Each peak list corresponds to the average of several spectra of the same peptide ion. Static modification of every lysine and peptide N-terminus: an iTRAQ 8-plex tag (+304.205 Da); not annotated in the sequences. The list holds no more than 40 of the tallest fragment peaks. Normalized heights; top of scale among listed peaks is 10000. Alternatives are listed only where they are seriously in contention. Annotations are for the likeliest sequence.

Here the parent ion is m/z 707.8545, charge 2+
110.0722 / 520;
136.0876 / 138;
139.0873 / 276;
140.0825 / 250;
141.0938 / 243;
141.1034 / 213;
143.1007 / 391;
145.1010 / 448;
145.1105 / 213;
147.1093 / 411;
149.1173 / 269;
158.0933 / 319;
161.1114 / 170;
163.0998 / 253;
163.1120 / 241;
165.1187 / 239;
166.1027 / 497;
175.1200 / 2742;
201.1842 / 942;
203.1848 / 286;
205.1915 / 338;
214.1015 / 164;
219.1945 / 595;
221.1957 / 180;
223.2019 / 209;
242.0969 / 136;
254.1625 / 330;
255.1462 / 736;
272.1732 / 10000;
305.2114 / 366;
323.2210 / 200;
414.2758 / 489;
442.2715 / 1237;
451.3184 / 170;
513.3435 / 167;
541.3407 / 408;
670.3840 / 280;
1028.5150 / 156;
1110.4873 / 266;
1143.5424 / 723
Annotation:
y2: 272.1732
y1: 175.1200
b1: 442.2715
y2-NH3: 255.1462
b7: 1143.5424
H immonium: 110.0722
a1: 414.2758
b2: 541.3407
cleaved tag: 305.2114
y2-H2O: 254.1625
y1-NH3: 158.0933
b3: 670.3840
a2: 513.3435
b6: 1028.5150
Best match: HVEGWDDPR
Estimated confidence: 99%
Mods: only the fixed ones | Monoisotopic mass: 1413.6944 Da | Backbone bonds with an ion: 6 of 8

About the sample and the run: Sampled organism(s): Escherichia coli. Fragment ions were generated by HCD.